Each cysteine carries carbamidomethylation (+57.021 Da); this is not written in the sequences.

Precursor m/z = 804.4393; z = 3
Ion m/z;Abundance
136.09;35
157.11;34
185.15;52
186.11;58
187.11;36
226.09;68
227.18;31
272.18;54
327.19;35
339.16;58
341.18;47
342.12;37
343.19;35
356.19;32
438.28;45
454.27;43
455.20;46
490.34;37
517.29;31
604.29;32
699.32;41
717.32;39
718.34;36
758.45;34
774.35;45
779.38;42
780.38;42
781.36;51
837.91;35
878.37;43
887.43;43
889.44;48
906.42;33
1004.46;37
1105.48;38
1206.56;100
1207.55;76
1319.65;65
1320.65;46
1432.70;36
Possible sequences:
  IADPQIVIELLTTDDKEVAATR (99%)
Elemental formula: C105H179N27O37
Mass error: +0.2 ppm
Explained intensity: 48%
Backbone bonds with an ion: 12 of 21
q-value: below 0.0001
Source protein: Single-stranded-DNA-specific exonuclease RecJ (Tery_4190, Q10X30)
Position in protein: 319-340
Species: Trichodesmium erythraeum
Measured neutral mass: 2410.296 Da
Peak assignments: 157.11 = a2 or y1-18, 185.15 = b2, 272.18 = a3, 517.29 = y5, 604.29 = y11^2, 717.32 = y13^2, 774.35 = y7, 781.36 = y14^2, 837.91 = y15^2, 887.43 = y16^2, 889.44 = y8, 1004.46 = y9, 1105.48 = y10, 1206.56 = y11, 1207.55 = y11 iso1, 1319.65 = y12, 1320.65 = y12 iso1, 1432.70 = y13

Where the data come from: The material is from Trichodesmium erythraeum IMS101. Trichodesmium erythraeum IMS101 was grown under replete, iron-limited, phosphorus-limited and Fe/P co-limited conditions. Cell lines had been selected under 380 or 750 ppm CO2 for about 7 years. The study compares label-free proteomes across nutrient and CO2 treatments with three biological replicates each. Sample details: strain: IMS101. Peptides were generated by digestion with trypsin. Acquired on Orbitrap Fusion. Low-resolution MS/MS; allow 0.5 m/z on fragment masses.